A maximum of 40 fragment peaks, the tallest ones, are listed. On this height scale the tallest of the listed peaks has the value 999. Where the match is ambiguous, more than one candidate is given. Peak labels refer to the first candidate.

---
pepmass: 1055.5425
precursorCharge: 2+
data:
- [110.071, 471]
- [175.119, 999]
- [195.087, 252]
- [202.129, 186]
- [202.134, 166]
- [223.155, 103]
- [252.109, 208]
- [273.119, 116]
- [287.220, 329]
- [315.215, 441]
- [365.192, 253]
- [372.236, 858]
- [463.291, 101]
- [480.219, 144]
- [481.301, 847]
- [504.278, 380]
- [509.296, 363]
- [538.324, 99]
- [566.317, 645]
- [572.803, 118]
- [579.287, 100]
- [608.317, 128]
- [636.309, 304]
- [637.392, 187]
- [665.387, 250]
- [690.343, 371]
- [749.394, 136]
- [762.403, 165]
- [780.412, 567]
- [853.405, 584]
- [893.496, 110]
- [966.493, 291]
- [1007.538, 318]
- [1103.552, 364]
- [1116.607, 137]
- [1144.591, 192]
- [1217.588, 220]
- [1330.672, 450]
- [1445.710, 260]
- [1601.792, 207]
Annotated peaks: 175.12 = y1+ +R, 504.28 = y4+ +TLD, 690.34 = y6+ +GE, 853.41 = y7+ +Y, 966.49 = y8+ +I, 1103.55 = y9+ +H, 1217.59 = y10+ +N, 1330.67 = y11+ +L, 1445.71 = y12+ +D, 1601.79 = y14+ +GV, 202.13 = b1+ +(+144.10)-G, 315.22 = b2+ +L, 372.24 = b3+ +G, 509.30 = b4+ +H, 566.32 = b5+ +G, 665.39 = b6+ +V, 780.41 = b7+ +D, 893.50 = b8+ +L, 1007.54 = b9+ +N, 1144.59 = b10+ +H, 572.80 = b10++, 273.12 = y2-NH3+, 762.40 = b7-H2O+, 287.22 = a2+, 481.30 = a4+, 538.32 = a5+, 637.39 = a6+, 1116.61 = a10+, 195.09 = internal-GH, 252.11 = internal-NH, 365.19 = internal-LNH, 480.22 = internal-DLNH, 110.07 = imm(H)
Leading candidate: (+144.10)-GLGHGVDLNHIYGETLDR (99%)
Modifications: an iTRAQ 4-plex tag on the N-terminus
Monoisotopic mass: 2109.0725 Da
Intensity explained: 92%
Cleavages seen: 14 of 17
Species: Mus musculus
Measured neutral mass: 2109.070 Da
Order not shown by the fragments: G13-E14, T15-D17

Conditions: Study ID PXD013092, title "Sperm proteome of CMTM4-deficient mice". Sample organism: Mus musculus. Sample conditions: material: sperm; itraq mix: Cmtm4 knockout and wild type. Digestion protease: trypsin. Data were collected on Q Exactive.